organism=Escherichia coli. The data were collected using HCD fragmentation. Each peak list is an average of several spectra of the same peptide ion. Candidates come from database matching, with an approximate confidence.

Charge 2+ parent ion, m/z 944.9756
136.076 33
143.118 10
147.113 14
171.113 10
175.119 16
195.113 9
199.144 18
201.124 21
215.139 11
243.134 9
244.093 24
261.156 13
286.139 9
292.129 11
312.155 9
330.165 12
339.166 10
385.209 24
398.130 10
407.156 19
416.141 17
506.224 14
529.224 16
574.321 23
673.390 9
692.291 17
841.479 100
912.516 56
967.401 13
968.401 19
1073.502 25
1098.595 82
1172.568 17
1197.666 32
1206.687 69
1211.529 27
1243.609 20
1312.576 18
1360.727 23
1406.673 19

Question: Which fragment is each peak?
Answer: y1 (147.113) | y5 (574.321) | y6 (673.390) | y8 (841.479) | y9 (912.516) | y10 (1098.595) | y11 (1197.666) | y12 (1360.727) | b3 (286.139) | b6 (529.224) | b7 (692.291) | int(AV-CO) (143.118) | int(AV) (171.113) | int(LE-CO) (215.139) | int(LE) (243.134) | int(DGA) (244.093) | int(GAY) (292.129) | int(DGAY) (407.156) | Y immonium (136.076)

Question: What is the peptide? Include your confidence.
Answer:
- GDIDGAYVWAPAVNALEK - secure, 99%

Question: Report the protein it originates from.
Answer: Taurine-binding periplasmic protein (tauA, Q47537), residues 168 to 185.